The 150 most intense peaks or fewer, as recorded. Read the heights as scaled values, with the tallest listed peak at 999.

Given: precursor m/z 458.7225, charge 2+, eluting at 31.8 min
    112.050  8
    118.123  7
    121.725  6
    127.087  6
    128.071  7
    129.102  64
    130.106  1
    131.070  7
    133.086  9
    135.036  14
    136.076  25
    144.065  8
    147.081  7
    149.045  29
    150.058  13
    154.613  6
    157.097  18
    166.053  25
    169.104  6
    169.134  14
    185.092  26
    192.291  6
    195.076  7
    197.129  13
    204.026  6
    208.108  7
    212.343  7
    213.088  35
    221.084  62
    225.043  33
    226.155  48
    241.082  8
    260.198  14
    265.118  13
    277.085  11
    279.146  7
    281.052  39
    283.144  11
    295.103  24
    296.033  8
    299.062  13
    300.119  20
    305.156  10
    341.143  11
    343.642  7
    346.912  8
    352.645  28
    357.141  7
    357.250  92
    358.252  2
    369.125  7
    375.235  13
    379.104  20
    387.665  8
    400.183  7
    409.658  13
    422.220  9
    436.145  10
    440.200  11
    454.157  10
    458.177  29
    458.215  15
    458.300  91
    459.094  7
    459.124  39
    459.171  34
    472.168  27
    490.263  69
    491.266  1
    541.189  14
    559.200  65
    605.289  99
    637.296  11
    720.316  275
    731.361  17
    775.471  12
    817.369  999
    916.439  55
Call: VPDDDRSL, 0.99
Mass error: +0.7 ppm
Bond coverage: 5 of 7
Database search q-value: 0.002
Source protein: Transmembrane protein 248 (TMEM248, Q9NWD8)
Protein positions: 258-265
Taxon: Homo sapiens
Precursor neutral mass: 915.430 Da
Residues whose order the peaks leave open: R6-L8
Peak identities: 817.369 y7, 720.316 y6, 605.289 y5, 490.263 y4, 916.439 precursor, 213.088 internal PD, 169.134 a2, 197.129 b2, 375.235 y3, 341.143 b6-NH3++, 400.183 y7-H2O++, 491.266 y4 M+1
Probable co-eluting peptide: SPDGSDPKL (2+), giving 185.092 b2, 260.198 y2, 300.119 b3, 357.141 b4, 357.250 y3, 559.200 b6, 731.361 y7

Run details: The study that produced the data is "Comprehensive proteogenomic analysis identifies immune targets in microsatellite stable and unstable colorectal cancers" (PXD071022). Biological source: Homo sapiens. Experimental condition: material: primary tumor tissue (rectum); clinical group: rectum adenocarcinoma; extract: HLA class I peptides (W6/32 immunoprecipitation). No protease step here; the peptides were measured undigested. The experiment used Orbitrap Ascend as its mass spectrometer.